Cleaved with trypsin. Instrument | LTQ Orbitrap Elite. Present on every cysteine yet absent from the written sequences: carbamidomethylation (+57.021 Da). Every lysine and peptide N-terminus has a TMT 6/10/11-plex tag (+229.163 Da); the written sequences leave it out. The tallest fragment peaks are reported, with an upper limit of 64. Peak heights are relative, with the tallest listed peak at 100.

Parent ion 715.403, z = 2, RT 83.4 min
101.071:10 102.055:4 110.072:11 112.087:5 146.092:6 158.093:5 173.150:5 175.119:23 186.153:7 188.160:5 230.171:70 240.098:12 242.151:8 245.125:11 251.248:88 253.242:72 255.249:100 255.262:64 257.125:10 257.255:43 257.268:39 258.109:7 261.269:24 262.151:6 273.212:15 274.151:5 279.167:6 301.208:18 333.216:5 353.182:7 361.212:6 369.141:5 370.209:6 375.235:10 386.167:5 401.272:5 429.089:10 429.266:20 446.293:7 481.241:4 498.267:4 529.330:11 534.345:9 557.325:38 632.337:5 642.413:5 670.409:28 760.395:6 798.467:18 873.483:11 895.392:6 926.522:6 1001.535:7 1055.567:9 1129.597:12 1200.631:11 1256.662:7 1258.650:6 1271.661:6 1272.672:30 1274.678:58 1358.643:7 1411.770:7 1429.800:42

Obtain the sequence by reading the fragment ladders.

Charge 2+ and m/z 715.403 put the neutral mass of the precursor at 1428.791 Da.

From the C-terminus, the y series, with water plus one proton (19.018) as its origin:
y1 175.119: +156.101 = R
y2 262.151: +87.032 = S
y3 375.235: +113.084 = L/I
y5 632.337: +257.102 = possibly A + W, or C(+57.02) + P, or E + Q
y6 760.395: +128.058 = Q
y7 873.483: +113.088 = L/I
y8 1001.535: +128.052 = Q
y9 1129.597: +128.062 = Q
From the end of the y ladder to the whole peptide (MH+): 300.20 = A with the terminal +229.16

The b-ion series, read from the N-terminus, with a start of 1.007 (one proton):
b1 301.208: +300.201 = A with the terminal +229.16
b2 429.266: +128.058 = Q
b3 557.325: +128.059 = Q
b4 670.409: +113.084 = L/I
b5 798.467: +128.058 = Q
b6 926.522: +128.055 = Q
b7 1055.567: +129.045 = E
Last b ion to MH+ minus water: 356.22 = residues left unassigned

AQQLQQELSR matches; calculated mass 1428.789 Da. Telling L from I takes more than these masses.

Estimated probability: 0.99
Labelled peaks: intact tag = 230.17 | parent = 1429.80 | b3 = 557.33 | b4 = 670.41 | y1 = 175.12 | b2 = 429.27 | b5 = 798.47 | b1 = 301.21 | a1 = 273.21 | y9 = 1129.60 | y2-17 = 245.13 | y7 = 873.48 | a3 = 529.33 | y3 = 375.24 | imm(Q) = 101.07 | b7 = 1055.57 | y8 = 1001.54 | y2 = 262.15 | y6 = 760.40 | internal-QQL = 370.21 | b6 = 926.52 | a4 = 642.41 | y1-17 = 158.09 | internal-QQE = 386.17 | y5 = 632.34 | imm(R-17) = 112.09 | a2 = 401.27 | internal-QQLQ = 498.27 | imm(E) = 102.06